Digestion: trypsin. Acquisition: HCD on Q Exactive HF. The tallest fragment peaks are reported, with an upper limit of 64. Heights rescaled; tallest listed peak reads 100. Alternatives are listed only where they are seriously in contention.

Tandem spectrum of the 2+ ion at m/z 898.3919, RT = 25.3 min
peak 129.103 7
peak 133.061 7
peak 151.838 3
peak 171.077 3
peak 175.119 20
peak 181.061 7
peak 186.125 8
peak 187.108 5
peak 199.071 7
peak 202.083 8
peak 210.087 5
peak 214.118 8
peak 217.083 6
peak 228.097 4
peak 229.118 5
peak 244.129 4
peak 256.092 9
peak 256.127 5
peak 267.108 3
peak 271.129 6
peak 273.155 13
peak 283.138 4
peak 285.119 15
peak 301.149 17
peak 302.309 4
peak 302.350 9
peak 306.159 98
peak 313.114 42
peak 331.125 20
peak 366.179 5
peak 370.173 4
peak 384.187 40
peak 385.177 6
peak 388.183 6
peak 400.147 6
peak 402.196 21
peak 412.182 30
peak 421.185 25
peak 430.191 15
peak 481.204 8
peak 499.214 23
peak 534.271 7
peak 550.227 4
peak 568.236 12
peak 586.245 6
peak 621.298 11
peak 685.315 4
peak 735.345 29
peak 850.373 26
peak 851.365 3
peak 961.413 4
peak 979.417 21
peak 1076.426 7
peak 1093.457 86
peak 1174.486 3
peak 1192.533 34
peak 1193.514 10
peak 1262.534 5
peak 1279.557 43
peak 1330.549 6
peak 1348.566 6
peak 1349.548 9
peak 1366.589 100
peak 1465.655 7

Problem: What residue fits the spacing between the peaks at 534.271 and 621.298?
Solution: The gap comes to 87.027. The residue that fits is serine (S), residue mass 87.032.

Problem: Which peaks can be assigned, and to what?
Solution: y1 (175.119) | internal VN-CO (186.125) | internal VS (187.108) | b2-H2O (199.071) | internal NS (202.083) | internal VN (214.118) | b2 (217.083) | internal ID (229.118) | internal GVS (244.129) | b3-H2O (256.092) | internal SVN-H2O (283.138) | internal SVN (301.149) | y2 (306.159) | b4-H2O (313.114) | b4 (331.125) | internal SSVN (388.183) | a5 (402.196) | b5-H2O (412.182) | y3 (421.185) | b5 (430.191) | y8-H2O^2 (481.204) | b6-H2O (499.214) | y4 (534.271) | b7-H2O (586.245) | y5 (621.298) | b8-H2O (685.315) | y6 (735.345) | y7 (850.373) | y8-H2O (961.413) | y8 (979.417) | y9-NH3 (1076.426) | y9 (1093.457) | y10 (1192.533) | y11 (1279.557) | y12-H2O (1348.566) | y12-NH3 (1349.548) | y12 (1366.589) | y13 (1465.655)

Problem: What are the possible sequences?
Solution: ESGGVSSVNEDNSIDMR
Probability: 0.99

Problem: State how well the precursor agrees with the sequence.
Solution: The calculated value is m/z 898.3918, and the resulting error is +0.1 ppm.

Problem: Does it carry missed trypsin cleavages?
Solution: Missed sites: 0.